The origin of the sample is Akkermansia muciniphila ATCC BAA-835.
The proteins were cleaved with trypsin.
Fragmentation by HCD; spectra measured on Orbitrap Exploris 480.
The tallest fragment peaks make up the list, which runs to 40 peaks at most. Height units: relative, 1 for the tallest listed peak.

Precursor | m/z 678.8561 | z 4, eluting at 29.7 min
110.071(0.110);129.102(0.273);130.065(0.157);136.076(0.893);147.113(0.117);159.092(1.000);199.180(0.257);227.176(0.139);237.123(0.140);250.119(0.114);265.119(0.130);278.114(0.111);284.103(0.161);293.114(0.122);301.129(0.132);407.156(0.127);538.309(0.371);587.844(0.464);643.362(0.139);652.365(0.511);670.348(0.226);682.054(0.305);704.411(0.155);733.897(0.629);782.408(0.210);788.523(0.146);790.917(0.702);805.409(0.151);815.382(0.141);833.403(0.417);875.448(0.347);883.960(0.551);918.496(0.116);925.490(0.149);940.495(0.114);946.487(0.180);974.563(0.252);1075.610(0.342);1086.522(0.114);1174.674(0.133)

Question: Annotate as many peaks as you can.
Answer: y1-H2O = 129.102 | imm. Y = 136.076 | y1 = 147.113 | imm. W = 159.092 | a2 = 199.180 | b2 = 227.176 | internal NY-CO = 250.119 | internal YE-CO = 265.119 | internal NY = 278.114 | internal YE = 293.114 | internal WN = 301.129 | internal NYE = 407.156 | y10 2+ = 538.309 | y11 2+ = 587.844 | y12-H2O 2+ = 643.362 | y12 2+ = 652.365 | y13 2+ = 733.897 | y14-NH3 2+ = 782.408 | y14 2+ = 790.917 | a7 = 805.409 | b7 = 833.403 | y15-NH3 2+ = 875.448 | y15 2+ = 883.960 | a8 = 918.496 | y16 2+ = 940.495 | b8 = 946.487 | y9 = 974.563 | y10 = 1075.610 | y11 = 1174.674

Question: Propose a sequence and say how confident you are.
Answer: ILQEEGYIWNYEVTGEGSKKQIK (0.99)

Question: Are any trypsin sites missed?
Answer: 2 in total, after K19 and K20.

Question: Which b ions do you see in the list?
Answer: b2, b7 and b8.

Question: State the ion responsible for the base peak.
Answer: The peak at m/z 159.092 belongs to imm. W, i.e. the immonium ion of tryptophan.

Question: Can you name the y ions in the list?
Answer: y1, y9, y10, y11, y12, y13, y14, y15 and y16.